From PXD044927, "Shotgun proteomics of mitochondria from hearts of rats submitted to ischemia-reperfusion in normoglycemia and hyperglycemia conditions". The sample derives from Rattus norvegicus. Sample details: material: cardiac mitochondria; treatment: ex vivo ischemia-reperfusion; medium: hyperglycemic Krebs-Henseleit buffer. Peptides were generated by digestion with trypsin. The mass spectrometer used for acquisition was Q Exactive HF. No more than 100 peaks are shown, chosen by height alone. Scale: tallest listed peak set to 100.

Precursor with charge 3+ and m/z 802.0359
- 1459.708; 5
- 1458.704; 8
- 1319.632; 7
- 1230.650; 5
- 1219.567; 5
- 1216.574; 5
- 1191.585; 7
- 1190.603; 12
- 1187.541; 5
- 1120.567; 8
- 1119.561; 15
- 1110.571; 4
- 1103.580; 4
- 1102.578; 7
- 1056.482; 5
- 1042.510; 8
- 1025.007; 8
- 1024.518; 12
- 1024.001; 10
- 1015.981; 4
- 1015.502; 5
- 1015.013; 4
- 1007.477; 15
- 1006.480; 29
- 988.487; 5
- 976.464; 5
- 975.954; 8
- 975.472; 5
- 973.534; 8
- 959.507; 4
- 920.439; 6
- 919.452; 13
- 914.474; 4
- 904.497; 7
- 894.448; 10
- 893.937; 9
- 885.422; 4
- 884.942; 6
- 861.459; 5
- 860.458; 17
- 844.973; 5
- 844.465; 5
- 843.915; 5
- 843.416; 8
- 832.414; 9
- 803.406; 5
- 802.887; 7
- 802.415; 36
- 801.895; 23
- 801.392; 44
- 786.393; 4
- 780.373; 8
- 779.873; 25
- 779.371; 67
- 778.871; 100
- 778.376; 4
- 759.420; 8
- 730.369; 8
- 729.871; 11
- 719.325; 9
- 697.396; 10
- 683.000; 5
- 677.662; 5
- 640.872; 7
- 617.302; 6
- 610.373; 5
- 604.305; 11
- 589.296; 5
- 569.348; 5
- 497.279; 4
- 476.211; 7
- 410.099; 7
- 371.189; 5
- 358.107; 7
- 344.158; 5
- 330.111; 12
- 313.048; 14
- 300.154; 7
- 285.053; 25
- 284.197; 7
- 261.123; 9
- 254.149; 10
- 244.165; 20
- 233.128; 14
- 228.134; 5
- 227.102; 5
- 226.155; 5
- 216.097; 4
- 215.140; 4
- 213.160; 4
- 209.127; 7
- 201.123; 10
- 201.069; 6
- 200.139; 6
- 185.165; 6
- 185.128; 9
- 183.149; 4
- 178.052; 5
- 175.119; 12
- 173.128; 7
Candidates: {"C[+125.0477]EPYTNLC[+125.0477]QEIYSHTKPK": "99%"}
Molecular formula: C106H158N26O34S2
Theoretical neutral mass: 2403.0875 Da
Share of listed intensity explained: 20%
Bond coverage: 13 of 17
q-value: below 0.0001
Protein match: MICOS complex subunit (Apoo, M0R7V3)
Organism: Rattus norvegicus
Measured neutral mass: 2403.086 Da
Interpreted peaks: y2 244.17 | y5 610.37 | y6 697.40 | y7 860.46 | y8 973.53 | y9 1102.58 | y10 1230.65 | y11 1458.70 | y12^2+ 786.39 | y13^2+ 843.42 | y14^2+ 893.94 | y15^2+ 975.47 | y16^2+ 1024.00 | y16^3+ 683.00 | b2 358.11 | y2-18 226.16 | y14-18^2+ 884.94 | y14-17^2+ 885.42 | y16-18^2+ 1015.01 | y16-17^2+ 1015.50 | a1 201.07 | a2 330.11 | int. QEI 371.19 | int. PYTN 476.21 | int. PYTNL 589.30 | y13^2+ M+1 843.92 | y7 M+1 861.46 | y9 M+1 1103.58 | y11 M+1 1459.71